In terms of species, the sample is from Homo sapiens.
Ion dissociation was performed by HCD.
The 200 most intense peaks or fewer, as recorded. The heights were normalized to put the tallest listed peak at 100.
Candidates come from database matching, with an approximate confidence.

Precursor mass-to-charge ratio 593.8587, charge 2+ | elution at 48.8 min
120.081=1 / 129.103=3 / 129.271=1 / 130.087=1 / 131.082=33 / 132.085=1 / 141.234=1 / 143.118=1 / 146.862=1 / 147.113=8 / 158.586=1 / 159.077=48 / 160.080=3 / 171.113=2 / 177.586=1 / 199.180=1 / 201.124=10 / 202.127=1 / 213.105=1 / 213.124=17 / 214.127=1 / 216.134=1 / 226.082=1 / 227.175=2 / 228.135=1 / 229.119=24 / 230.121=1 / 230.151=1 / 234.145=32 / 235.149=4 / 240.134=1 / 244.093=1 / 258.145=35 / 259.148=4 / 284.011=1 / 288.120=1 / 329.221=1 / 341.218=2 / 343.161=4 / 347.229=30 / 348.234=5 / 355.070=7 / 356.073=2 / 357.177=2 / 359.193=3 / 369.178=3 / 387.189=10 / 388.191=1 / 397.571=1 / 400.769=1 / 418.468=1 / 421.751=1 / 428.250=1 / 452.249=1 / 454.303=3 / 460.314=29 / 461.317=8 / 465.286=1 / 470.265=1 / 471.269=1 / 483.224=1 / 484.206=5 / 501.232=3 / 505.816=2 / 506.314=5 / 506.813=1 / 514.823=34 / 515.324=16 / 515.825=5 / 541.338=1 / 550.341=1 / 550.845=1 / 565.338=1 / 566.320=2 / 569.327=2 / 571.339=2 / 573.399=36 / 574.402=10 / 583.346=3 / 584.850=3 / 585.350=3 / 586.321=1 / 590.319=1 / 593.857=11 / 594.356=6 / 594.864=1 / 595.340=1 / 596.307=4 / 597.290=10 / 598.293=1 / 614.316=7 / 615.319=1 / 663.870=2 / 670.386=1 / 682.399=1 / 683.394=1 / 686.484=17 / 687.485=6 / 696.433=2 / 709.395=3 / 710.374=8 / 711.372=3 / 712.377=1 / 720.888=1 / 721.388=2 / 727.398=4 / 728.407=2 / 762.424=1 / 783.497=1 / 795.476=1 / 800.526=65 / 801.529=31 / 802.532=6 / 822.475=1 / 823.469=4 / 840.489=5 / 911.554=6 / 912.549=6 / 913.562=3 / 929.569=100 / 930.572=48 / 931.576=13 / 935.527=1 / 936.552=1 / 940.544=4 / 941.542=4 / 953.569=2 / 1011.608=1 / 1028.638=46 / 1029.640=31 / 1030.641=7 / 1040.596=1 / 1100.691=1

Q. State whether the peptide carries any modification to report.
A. Modifications to report: none.

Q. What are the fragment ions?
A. 129.103: y1-18, 130.087: y1-17, 131.082: a2, 132.085: a2 13C, 143.118: internal AV-28, 147.113: y1, 159.077: b2, 160.080: b2 13C, 171.113: internal AV, 199.180: internal LL-28, 201.124: internal LS, 202.127: internal LS 13C, 216.134: y2-18, 226.082: internal EN-18, 227.175: internal LL, 228.135: internal NL, 229.119: internal VE, 230.121: internal VE 13C, 230.151: a3, 234.145: y2, 235.149: y2 13C, 240.134: b3-18, 244.093: internal EN, 258.145: b3, 259.148: b3 13C, 329.221: y3-18, 341.218: internal NLL, 343.161: internal VEN, 347.229: y3, 348.234: y3 13C, 357.177: internal ENL, 359.193: a4, 369.178: b4-18, 387.189: b4, 388.191: b4 13C, 400.769: y7(2+), 454.303: internal NLLL, 460.314: y4, 461.317: y4 13C, 465.286: y8(2+), 470.265: internal ENLL, 483.224: b5-18, 484.206: b5-17, 501.232: b5, 505.816: y9-18(2+), 506.314: y9-17(2+), 506.813: y9-17(2+) 13C, 514.823: y9(2+), 515.324: y9(2+) 13C, 515.825: y9(2+) 13C2, 541.338: y10-18(2+), 550.341: y10(2+), 550.845: y10(2+) 13C, 573.399: y5, 574.402: y5 13C, 584.850: p-18(2+), 585.350: p-18(2+) 13C, 586.321: a6, 593.857: p(2+), 594.356: p(2+) 13C, 596.307: b6-18, 597.290: b6-17, 598.293: b6-17 13C, 614.316: b6, 615.319: b6 13C, 686.484: y6, 687.485: y6 13C, 709.395: b7-18, 710.374: b7-17, 711.372: b7-17 13C, 712.377: b7-17 13C2, 727.398: b7, 728.407: b7 13C, 783.497: y7-17, 800.526: y7, 801.529: y7 13C, 802.532: y7 13C2, 822.475: b8-18, 840.489: b8, 911.554: y8-18, 929.569: y8, 930.572: y8 13C, 931.576: y8 13C2, 953.569: b9, 1011.608: y9-17, 1028.638: y9, 1029.640: y9 13C, 1030.641: y9 13C2, 1040.596: b10

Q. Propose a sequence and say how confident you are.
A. {"SAVENLLLLSK": 0.99}

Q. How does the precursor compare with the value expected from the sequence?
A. Calculated m/z: 593.8557; error: +5.0 ppm.

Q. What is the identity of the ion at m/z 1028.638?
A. Assignment for m/z 1028.638: y9, i.e. the last 9 residues (VENLLLLSK), charge 1+.

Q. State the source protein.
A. DNA-binding protein Ikaros (IKZF1, Q13422), residues 368 to 378.

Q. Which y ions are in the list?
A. y1, y2, y3, y4, y5, y6, y7, y8, y9 and y10.